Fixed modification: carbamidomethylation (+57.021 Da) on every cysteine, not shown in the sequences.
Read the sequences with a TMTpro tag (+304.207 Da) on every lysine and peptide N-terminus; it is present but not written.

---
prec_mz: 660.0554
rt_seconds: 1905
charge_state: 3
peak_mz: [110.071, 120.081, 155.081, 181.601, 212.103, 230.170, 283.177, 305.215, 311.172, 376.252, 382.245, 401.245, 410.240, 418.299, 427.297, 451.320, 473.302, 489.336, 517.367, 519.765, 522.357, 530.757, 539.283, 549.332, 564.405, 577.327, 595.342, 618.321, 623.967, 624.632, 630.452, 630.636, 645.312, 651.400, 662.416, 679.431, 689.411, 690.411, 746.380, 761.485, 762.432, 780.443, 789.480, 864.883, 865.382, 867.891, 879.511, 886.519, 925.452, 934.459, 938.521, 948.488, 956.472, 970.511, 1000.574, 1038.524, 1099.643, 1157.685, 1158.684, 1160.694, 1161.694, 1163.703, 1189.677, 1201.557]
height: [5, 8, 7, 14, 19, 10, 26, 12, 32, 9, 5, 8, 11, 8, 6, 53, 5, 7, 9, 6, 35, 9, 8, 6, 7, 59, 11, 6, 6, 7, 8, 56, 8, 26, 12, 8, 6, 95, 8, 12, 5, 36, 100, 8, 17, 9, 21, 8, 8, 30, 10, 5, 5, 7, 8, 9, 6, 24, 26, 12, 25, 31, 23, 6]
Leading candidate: SGQLVPGGVVEEAK
ID confidence: 99%
Could also be: nothing close
Matched intensity: 55%; Bond coverage: 9 of 13; Source protein: 2-iminobutanoate/2-iminopropanoate deaminase (Rida, P52760); Location: 43-56; Specificity: one end was not made by the enzyme; Residues the ladder does not order: S1-Q3, P6-G8
Interpreted peaks: y1 = 451.32 | y2 = 522.36 | y3 = 651.40 | y4 = 780.44 | y5 = 879.51 | y9 = 1189.68 | y9++ = 595.34 | b3 = 577.33 | b4 = 690.41 | b5 = 789.48 | b8 = 1000.57 | b9 = 1099.64 | y4-H2O = 762.43 | a3 = 549.33 | a4 = 662.42 | a5 = 761.49 | int PG = 155.08 | int PGG = 212.10 | int VPGG = 311.17 | int PGGVV = 410.24 | int PGGVVE = 539.28 | intact tag = 305.22

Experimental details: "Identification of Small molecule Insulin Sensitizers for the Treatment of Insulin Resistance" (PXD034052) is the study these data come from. organism=Mus musculus. Recorded for this sample: multiplex: pooled TMTpro-16plex channels of mixed experimental conditions. The proteins underwent trypsin digestion. MS/MS on Orbitrap Eclipse, fragmentation by HCD.